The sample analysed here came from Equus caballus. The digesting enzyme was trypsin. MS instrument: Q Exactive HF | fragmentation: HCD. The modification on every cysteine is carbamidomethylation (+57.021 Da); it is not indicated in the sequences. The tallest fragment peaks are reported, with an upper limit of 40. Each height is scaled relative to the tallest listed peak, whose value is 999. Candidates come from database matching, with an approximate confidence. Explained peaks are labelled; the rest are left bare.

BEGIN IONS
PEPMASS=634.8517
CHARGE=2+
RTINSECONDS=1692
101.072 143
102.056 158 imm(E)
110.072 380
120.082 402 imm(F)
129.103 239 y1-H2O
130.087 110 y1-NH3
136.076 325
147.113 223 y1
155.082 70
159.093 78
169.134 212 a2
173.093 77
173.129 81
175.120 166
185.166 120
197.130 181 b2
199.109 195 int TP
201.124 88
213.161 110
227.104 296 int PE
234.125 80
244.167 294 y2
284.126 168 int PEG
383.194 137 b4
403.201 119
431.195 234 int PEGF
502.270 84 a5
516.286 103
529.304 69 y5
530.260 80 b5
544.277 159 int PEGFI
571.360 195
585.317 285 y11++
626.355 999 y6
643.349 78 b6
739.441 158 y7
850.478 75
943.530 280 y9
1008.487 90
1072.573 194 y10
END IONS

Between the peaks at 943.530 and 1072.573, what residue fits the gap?
A difference of 129.043 is observed; it matches glutamate (E), residue mass 129.043.

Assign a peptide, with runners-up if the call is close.
- VPEGFIPPSTPK 99%

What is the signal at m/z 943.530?
m/z: 943.530 | Ion: y9 | Description: the last 9 residues (GFIPPSTPK), charge 1+

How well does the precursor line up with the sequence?
The m/z should be 634.8479 in theory, so the error is +6.0 ppm.

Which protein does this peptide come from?
Beta-galactosidase (GLB1, A0A3Q2ID54), residues 372 to 383.